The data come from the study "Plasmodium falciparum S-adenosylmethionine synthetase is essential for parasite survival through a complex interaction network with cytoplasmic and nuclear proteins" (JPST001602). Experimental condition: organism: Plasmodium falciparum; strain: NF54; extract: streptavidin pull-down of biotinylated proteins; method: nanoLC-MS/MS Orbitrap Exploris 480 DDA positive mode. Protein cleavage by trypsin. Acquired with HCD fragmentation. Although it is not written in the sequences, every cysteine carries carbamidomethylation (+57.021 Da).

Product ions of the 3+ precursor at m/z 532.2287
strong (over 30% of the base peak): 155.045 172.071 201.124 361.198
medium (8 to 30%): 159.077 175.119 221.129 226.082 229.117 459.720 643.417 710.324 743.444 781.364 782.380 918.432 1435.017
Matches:
1. GNENFDHAAYDWR, 99%
Modifications: none
Molecular formula: C70H91N21O23
Calculated mass: 1593.6597 Da
Bond coverage: 6 of 12
Residues whose order the peaks leave open: G1-N2, E3-D6, A9-D11
What each peak is:
155.045,b2-NH3
172.071,b2
175.119,y1
361.198,y2
459.720,y7++
710.324,y5
781.364,y6
918.432,y7